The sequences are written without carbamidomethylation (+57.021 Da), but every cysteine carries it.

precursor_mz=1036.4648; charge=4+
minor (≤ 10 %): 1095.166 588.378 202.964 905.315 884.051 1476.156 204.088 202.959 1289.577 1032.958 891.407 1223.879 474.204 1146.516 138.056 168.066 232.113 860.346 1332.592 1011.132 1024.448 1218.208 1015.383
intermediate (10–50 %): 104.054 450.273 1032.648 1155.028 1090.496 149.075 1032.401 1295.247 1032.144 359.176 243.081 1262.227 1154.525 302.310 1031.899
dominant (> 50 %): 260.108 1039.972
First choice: MQVDQEEPHVEEQQQQTPAENRVESEEMETSQAGSK
Estimated probability: 60%
Alternative assignments: other - 40%
Observed mass: 4141.830 Da
Annotation:
104.054: imm(M)
232.113: a2+
243.081: b2-NH3+
260.108: b2+
359.176: b3+
474.204: b4+
860.346: b7+
891.407: y16++
1024.448: b17-NH3++
1032.958: b17++
1039.972: y19++
1090.496: y20++
1095.166: y29+++
1154.525: y21++
1155.028: y21++ isotope
1223.879: y32+++
1262.227: y33+++
1295.247: y34+++

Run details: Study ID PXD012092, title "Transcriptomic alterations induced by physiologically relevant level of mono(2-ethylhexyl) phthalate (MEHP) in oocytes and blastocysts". Origin (species): Bos taurus. Conditions of this sample: material: in vitro matured oocytes (pool of 200). Proteins were digested with trypsin. Instrument of acquisition: Q Exactive.